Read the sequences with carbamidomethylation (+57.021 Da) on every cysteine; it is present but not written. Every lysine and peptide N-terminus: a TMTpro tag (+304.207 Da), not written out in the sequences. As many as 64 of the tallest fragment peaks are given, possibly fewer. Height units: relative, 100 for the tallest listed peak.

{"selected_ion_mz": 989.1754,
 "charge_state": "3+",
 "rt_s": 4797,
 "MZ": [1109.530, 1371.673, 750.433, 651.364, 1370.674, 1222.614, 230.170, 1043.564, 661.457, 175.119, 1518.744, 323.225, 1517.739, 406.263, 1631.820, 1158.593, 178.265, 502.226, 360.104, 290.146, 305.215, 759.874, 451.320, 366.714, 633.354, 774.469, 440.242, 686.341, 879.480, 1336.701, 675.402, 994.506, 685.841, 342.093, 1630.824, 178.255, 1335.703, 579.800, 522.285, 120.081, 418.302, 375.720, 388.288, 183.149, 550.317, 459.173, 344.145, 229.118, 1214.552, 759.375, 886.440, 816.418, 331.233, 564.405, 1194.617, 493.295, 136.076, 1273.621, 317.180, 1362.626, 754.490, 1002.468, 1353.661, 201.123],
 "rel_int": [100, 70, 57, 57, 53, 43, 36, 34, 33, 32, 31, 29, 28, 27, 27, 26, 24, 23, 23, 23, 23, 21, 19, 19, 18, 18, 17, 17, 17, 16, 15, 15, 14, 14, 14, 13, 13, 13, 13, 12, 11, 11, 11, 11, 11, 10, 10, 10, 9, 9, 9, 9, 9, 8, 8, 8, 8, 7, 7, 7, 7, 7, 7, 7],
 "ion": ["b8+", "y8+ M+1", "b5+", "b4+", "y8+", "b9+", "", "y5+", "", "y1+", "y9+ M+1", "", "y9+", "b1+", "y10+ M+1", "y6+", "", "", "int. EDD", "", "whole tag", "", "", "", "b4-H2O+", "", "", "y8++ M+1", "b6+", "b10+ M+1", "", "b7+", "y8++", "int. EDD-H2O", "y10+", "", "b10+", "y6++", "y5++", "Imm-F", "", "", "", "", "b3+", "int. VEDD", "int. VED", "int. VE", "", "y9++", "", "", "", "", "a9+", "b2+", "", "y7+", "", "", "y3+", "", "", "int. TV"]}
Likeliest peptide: TSGTVEDDLIIFPDDCEFKR (99%)
Mods: only the fixed ones | Molecular formula: C118[13C]14H207N27[15N]4O43S | Intensity explained: 68% | Bond coverage: 17 of 19 | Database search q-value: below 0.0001

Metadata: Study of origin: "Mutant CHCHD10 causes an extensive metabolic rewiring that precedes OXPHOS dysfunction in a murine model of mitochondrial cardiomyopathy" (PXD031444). Organism of origin: Mus musculus. Digestion enzyme: trypsin. The instrument was Orbitrap Fusion Lumos, and the fragmentation method was HCD.